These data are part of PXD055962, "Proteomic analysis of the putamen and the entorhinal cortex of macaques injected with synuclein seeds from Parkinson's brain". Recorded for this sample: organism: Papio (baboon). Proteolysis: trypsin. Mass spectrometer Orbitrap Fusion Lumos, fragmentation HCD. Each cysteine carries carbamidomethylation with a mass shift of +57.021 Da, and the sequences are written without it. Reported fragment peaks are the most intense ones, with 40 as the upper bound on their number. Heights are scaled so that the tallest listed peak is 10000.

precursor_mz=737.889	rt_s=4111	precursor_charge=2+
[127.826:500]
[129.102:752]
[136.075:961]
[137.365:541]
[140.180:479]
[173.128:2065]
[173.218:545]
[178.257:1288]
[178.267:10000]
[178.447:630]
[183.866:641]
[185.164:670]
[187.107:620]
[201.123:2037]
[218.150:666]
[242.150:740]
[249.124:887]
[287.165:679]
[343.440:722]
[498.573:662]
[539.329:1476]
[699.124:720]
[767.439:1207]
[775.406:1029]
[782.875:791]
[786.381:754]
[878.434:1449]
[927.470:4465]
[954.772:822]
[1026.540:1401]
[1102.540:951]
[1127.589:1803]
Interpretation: SIFTVCLDAPVPR (0.99)
Modifications: only the fixed ones
Explained intensity: 34%
Backbone bonds with an ion: 6 of 12
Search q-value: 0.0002
Source protein: Carnitine O-acetyltransferase (CRAT, A0A096P0H9)
Order not fixed by the main ion series: S1-I2, L7-D8, A9-R13
Peak assignments: a2 173.13 | b2 201.12 | y5 539.33 | y7 767.44 | y8 927.47 | y9 1026.54 | y10 1127.59